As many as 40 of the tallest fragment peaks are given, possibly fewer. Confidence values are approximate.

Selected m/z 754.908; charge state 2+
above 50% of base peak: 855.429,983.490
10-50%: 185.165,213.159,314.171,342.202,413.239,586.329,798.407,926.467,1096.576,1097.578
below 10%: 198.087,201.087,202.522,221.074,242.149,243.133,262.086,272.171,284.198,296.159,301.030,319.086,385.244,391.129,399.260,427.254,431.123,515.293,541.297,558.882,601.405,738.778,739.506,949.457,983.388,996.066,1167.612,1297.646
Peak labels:
mz,ion
272.17,y2 +PR
515.29,y5 +AAT
586.33,y6 +A
798.41,y8 +PD
855.43,y9 +G
926.47,y10 +A
983.49,y11 +G
1096.58,y12 +L
1167.61,y13 +A
213.16,b2 +VI
342.20,b3 +E
413.24,b4 +A
185.17,a2
385.24,a4
201.09,internal EA
242.15,internal ALG
243.13,internal IE
296.16,internal IEA-H2O
314.17,internal IEA
427.25,internal IEAL
1097.58,y12 isotope
Candidate sequences:
#1 VIEALGAGPDAAATPR | 0.99
Modified residues: none | Chemical formula: C65H109N19O22 | Theoretical neutral mass: 1507.7995 Da | Matched intensity: 84% | Bond coverage: 10 of 15 | Measured neutral mass: 1507.801 Da | Stretches of unproven order: V1-I2, P9-D10, A12-T14, P15-R16

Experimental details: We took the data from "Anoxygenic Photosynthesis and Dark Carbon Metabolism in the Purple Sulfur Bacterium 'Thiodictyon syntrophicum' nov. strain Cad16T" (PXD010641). Sample organism: Candidatus Thiodictyon syntrophicum str. Cad16. Conditions of this sample: strain: Cad16T; genome: GCA_002813775.1; material: cells from in situ dialysis bag culture; medium: autotrophic Pfennig's medium II; setting: Lake Cadagno chemocline, in situ. Digestion enzyme: trypsin. Fragment spectra were generated by HCD and measured on Q Exactive.